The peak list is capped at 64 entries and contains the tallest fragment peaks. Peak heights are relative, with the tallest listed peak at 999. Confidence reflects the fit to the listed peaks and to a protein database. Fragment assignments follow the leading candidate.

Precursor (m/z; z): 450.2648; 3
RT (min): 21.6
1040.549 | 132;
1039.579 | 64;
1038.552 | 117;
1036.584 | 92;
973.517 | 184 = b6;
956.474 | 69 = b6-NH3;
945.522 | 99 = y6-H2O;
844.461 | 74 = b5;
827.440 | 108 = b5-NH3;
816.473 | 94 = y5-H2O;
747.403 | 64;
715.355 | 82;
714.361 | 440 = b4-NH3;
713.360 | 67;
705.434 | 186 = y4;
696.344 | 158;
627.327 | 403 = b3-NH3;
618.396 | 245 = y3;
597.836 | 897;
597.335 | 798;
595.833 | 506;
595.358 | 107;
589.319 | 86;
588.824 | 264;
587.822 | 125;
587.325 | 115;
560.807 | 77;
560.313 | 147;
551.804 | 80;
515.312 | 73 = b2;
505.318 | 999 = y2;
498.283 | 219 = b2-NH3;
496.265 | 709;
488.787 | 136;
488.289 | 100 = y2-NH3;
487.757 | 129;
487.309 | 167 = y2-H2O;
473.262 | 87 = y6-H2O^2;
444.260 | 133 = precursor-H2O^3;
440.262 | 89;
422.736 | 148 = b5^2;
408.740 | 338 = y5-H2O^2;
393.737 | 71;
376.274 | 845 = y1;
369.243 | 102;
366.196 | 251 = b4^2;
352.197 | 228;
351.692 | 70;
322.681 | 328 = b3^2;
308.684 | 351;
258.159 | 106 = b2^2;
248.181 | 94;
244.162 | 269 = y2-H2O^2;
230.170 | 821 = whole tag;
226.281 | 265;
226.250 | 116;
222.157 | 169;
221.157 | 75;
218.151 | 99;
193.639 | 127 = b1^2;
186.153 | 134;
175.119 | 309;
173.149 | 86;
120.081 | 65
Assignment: [TMT6plex]-REESLEK[TMT6plex]
Est. probability: 98%
Modified residues: a TMT 6/10/11-plex tag on the N-terminus and a TMT 6/10/11-plex tag on K7; Cleavages seen: 6 of 6; Protein match: Nuclear pore complex protein Nup133 (NUP133, Q8WUM0); Residues: 752-758; Taxon: Homo sapiens

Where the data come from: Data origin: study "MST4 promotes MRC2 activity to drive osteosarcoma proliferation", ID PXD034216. Organism of origin: Homo sapiens. Conditions of this sample: strain: SaOS-2; material: osteosarcoma cells; tmt mix: MST4 overexpression and empty vector control, three replicates each. The sample was digested using trypsin. Mass spectrometer: Orbitrap Fusion. Fragmentation method: HCD.